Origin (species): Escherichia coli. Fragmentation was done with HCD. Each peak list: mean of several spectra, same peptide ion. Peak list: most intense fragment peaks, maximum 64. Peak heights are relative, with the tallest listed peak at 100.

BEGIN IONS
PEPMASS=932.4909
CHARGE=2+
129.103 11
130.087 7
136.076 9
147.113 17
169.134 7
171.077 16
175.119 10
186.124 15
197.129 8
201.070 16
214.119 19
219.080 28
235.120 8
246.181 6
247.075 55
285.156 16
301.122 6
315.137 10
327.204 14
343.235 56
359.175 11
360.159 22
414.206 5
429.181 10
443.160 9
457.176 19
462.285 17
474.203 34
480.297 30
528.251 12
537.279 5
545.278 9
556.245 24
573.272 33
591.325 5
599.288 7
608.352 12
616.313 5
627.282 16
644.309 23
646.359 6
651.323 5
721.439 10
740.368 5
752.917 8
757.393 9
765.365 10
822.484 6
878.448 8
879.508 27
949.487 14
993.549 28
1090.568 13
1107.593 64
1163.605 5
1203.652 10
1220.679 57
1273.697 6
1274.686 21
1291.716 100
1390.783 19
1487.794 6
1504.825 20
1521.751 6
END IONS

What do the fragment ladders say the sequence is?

Precursor record: m/z 932.4909 | charge 2+ | neutral mass 1862.967 Da.

y series, read from the C-terminus, starting from water plus a proton (19.018):
y1 147.113: +128.095 = K
y2 246.181: +99.068 = V
y3 343.235: +97.054 = P
y4 480.297: +137.062 = H
y5 608.352: +128.055 = Q
y6 721.439: +113.087 = L/I
y7 822.484: +101.045 = T
y8 879.508: +57.024 = G
y9 993.549: +114.041 = N
y10 1107.593: +114.044 = N
y11 1220.679: +113.086 = L/I
y12 1291.716: +71.037 = A
y13 1390.783: +99.067 = V
y14 1504.825: +114.042 = N
The last y ion falls 359.15 short of MH+, which corresponds to an open gap

The b ions, taken from the N-terminus, build up from a proton (1.007):
b2 247.075: +246.068 = a gap that may be D + M (this step gives no order)
b3 360.159: +113.084 = L/I
b4 474.203: +114.044 = N
b5 573.272: +99.069 = V
b6 644.309: +71.037 = A
b7 757.393: +113.084 = L/I
b? 1521.751: +764.358 = an open gap
Interval from the last b ion to the full peptide (MH+ less H2O): 324.21 = an open gap

Sequence with mass gaps: (246.068 Da)LNVALNNGTLQHPVK. L stands for leucine or isoleucine, which have the same mass.

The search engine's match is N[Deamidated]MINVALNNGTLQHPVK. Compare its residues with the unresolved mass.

Gap 246.068 -> N[Deamidated]M (246.067)
Total: 1862.967 Da calculated, 1862.967 Da from the precursor.

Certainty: 99%
Ion assignments: 129.10 = y1-H2O, 130.09 = y1-NH3, 147.11 = y1, 169.13 = internal-PV-CO, 186.12 = internal-NV-CO, 197.13 = internal-PV, 214.12 = internal-NV, 219.08 = a2, 235.12 = internal-HP, 246.18 = y2, 247.08 = b2, 285.16 = internal-NVA, 327.20 = internal-INV, 343.24 = y3, 359.18 = internal-MIN, 360.16 = b3, 457.18 = b4-NH3, 462.29 = y4-H2O, 474.20 = b4, 480.30 = y4, 545.28 = a5, 556.25 = b5-NH3, 573.27 = b5, 591.33 = y5-NH3, 608.35 = y5, 616.31 = a6, 627.28 = b6-NH3, 644.31 = b6, 646.36 = y12²⁺, 721.44 = y6, 740.37 = b7-NH3, 752.92 = y14²⁺, 757.39 = b7, 822.48 = y7, 879.51 = y8, 993.55 = y9, 1090.57 = y10-NH3, 1107.59 = y10, 1203.65 = y11-NH3, 1220.68 = y11, 1273.70 = y12-H2O, 1274.69 = y12-NH3, 1291.72 = y12, 1390.78 = y13, 1487.79 = y14-NH3, 1504.83 = y14, 1521.75 = b14